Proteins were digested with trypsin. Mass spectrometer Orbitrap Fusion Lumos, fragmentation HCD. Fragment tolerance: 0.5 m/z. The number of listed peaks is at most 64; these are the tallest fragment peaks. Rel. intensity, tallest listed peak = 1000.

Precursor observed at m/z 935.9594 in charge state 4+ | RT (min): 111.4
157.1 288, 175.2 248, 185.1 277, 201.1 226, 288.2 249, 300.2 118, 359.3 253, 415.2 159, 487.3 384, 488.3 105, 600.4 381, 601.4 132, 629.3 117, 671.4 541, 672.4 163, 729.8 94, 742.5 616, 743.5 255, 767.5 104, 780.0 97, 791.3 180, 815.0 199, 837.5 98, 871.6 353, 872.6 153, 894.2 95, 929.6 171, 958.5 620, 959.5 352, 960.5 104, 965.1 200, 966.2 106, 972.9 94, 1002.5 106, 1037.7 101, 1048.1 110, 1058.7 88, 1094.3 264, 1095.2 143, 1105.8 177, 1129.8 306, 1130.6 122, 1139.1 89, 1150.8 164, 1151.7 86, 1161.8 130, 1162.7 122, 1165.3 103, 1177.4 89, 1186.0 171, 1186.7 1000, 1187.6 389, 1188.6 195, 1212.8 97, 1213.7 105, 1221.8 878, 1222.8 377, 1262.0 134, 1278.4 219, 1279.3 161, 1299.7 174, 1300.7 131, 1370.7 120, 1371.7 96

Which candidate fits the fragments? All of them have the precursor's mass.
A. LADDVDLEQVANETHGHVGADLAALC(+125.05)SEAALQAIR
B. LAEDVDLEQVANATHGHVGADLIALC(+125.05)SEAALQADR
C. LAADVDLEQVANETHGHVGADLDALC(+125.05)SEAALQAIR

Best fit: A

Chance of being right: 99%
Peak identities:
157.1 y1-H2O or a2
175.2 y1
185.1 b2
288.2 y2
300.2 b3
359.3 y3
415.2 b4
487.3 y4
488.3 y4 iso1
600.4 y5
601.4 y5 iso1
629.3 b6
671.4 y6
672.4 y6 iso1
742.5 y7
743.5 y7 iso1
791.3 b23+++
871.6 y8
872.6 y8 iso1
958.5 y9
959.5 y9 iso1
1048.1 b30+++
1094.3 b21++
1105.8 y21-H2O++
1150.8 b22++
1165.3 y22++
1186.0 b23++
1186.7 y10
1187.6 y10 iso1
1212.8 b24-H2O++
1221.8 b24++
1278.4 b25++
1299.7 y11
1300.7 y11 iso1
1370.7 y12